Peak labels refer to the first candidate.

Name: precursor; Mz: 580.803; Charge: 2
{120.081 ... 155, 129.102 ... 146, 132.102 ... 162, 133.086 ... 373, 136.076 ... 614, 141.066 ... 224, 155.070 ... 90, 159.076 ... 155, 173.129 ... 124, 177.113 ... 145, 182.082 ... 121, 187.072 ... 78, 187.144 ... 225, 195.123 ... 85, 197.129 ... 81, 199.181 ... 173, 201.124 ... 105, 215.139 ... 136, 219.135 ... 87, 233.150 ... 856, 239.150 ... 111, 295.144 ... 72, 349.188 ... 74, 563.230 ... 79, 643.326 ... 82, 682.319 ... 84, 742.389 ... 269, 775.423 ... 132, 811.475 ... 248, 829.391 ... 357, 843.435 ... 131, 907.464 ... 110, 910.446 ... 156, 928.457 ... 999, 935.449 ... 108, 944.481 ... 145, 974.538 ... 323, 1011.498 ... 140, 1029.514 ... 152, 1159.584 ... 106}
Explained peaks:
y1 +L 132.10
y2 +T 233.15
y7 811.48
y8 +Y 974.54
b2 +GE 187.07
b6 682.32
b7 +F 829.39
b8 +V 928.46
b9 +T 1029.51
y2-H2O 215.14
b8-H2O 910.45
b9-H2O 1011.50
a2 159.08
internal VT-CO 173.13
internal VT 201.12
internal FF 295.14
internal YGK 349.19
immonium F 120.08
immonium Y 136.08
Ranked matches:
1) GEYGKFFVTL - very high
Calculated mass: 1159.5914 Da; Intensity explained: 62%; Protein match: Rho GTPase-activating protein 17 (ARHGAP17, Q68EM7); Residues: 206-215; Species: Homo sapiens; Measured neutral mass: 1159.591 Da; Stretches of unproven order: G1-E2, G4-F6

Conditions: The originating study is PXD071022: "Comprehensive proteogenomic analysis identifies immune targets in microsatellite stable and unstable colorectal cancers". The sample material stems from Homo sapiens. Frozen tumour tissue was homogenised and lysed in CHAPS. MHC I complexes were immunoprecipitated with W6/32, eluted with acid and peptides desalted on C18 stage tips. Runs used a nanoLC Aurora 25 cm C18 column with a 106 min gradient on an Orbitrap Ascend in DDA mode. Sample details: material: primary tumor tissue (large intestine); clinical group: mucinous adenocarcinoma; extract: HLA class I peptides (W6/32 immunoprecipitation). Take into account that no protease digestion was applied to these peptides. The data come from Orbitrap Ascend.